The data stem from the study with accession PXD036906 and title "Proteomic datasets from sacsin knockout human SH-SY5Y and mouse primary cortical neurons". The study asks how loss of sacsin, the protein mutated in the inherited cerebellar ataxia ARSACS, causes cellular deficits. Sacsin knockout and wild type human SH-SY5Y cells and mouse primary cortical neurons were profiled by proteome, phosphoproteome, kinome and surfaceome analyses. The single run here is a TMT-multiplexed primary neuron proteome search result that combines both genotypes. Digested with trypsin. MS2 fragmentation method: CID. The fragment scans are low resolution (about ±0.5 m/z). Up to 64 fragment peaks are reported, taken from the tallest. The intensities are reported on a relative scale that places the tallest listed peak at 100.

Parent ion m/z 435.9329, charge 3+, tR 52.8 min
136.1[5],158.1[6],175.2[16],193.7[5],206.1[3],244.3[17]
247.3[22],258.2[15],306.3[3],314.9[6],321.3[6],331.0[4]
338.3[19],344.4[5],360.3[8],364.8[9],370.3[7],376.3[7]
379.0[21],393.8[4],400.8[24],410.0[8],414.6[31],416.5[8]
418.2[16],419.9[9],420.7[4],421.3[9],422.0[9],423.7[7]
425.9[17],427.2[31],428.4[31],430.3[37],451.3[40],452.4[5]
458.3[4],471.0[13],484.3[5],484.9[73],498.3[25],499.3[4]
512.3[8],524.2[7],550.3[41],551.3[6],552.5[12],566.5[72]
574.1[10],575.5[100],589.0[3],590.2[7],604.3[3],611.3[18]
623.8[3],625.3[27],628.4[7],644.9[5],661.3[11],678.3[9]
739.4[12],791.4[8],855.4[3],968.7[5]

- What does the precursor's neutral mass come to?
  The neutral mass is 1304.777 Da, from (m/z − 1.00728) × 3.

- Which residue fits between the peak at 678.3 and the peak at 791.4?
  Difference 113.1, in line with leucine or isoleucine (L/I) (residue mass 113.1).

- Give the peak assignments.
  m/z 175.2: y1
m/z 338.3: y2
m/z 451.3: y3
m/z 550.3: y4
m/z 678.3: y5
m/z 791.4: y6
m/z 193.7: b1^2
m/z 258.2: b2^2
m/z 628.4: b3
m/z 314.9: b3^2
m/z 379.0: b4^2
m/z 855.4: b5
m/z 428.4: b5^2
m/z 968.7: b6
m/z 484.9: b6^2
m/z 566.5: b7^2
m/z 158.1: y1-NH3
m/z 321.3: y2-NH3
m/z 498.3: b2-NH3
m/z 611.3: b3-NH3
m/z 430.3: p-H2O^3
m/z 136.1: Imm-Y
m/z 452.4: y3 13C
m/z 499.3: b2-NH3 13C
m/z 551.3: y4 13C

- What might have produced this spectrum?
  * (tmt)-RELQVLYR | 0.99